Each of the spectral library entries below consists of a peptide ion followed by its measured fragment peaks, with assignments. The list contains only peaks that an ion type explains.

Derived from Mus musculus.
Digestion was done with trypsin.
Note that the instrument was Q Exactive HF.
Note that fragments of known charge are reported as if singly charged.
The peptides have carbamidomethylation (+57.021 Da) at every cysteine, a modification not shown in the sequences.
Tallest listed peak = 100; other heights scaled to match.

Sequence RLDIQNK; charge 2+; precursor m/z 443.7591
147.1129[8] <y1>
243.1452[1] <y2-H2O>
244.1296[6] <y2-NH3>
261.1559[13] <y2>
270.1923[2] <b2>
368.1931[4] <b3-NH3>
371.2029[1] <y3-H2O>
372.1874[3] <y3-NH3>
385.2197[44] <b3>
498.3038[24] <b4>
502.3026[3] <y4>
598.3676[10] <a5>
626.3627[37] <b5>
712.4097[3] <a6>
723.3794[1] <b6-NH3>
740.4051[11] <b6>
886.5107[100] <prec>
Match probability: 99%

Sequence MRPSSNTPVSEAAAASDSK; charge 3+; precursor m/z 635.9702
147.1130[8] <y1>
234.1448[33] <y2>
271.1221[11] <b2-NH3>
427.2033[12] <b8-H2O++>
436.2071[57] <y4>
507.2426[37] <y5>
578.2783[63] <y6>
620.2895[9] <b12-H2O++>
649.3160[96] <y7>
673.3088[68] <b6>
720.3516[74] <y8>
756.3467[15] <b7-H2O>
774.3574[62] <b7>
849.3975[33] <y9>
936.4274[100] <y10>
970.4731[32] <b9>
Match probability: 99%

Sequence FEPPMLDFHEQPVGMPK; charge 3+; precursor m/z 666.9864
147.1127[4] <y1>
226.1547[3] <y2-H2O>
244.1653[13] <y2>
249.1234[17] <a2>
277.1180[4] <b2>
375.2061[3] <y3>
432.2263[5] <y4>
542.5968[2] <y14+++>
554.2622[7] <internal PPMLD>
628.3486[10] <y6>
756.4042[2] <y7>
1169.5757[6] <y10>
1625.7771[14] <y14>
1722.8347[100] <y15>
Match probability: 99%